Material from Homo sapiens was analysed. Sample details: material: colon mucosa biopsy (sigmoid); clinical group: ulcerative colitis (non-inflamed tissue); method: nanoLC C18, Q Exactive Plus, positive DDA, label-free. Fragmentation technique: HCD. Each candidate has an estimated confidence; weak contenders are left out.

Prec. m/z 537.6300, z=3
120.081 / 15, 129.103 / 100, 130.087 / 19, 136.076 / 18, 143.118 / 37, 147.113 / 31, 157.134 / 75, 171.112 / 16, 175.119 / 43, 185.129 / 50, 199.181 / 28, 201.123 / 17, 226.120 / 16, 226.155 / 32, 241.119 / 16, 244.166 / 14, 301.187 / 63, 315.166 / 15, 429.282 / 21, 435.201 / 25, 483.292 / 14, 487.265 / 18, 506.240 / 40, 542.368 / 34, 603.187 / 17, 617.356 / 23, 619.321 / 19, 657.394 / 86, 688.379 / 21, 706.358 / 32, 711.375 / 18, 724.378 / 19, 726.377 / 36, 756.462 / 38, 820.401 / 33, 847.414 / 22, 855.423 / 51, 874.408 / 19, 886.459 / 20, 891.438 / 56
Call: SGPKLEGGEVDLKGPK
Confidence in the match: 0.99
Mods: none
Molecular formula: C70H119N19O24
Monoisotopic mass: 1609.8675 Da
Precursor mass error: +0.4 ppm
Bonds covered: 9 of 15
Species: Homo sapiens
Observed mass: 1609.868 Da
Ions assigned:
129.103: y1-H2O+
657.394: y6+
301.187: y3+
855.423: b9+
756.462: y7+
726.377: b8+
542.368: y5+
226.155: y2-H2O+
147.113: y1+
429.282: y4+
724.378: b15-NH3++
130.087: y1-NH3+
244.166: y2+
483.292: b5+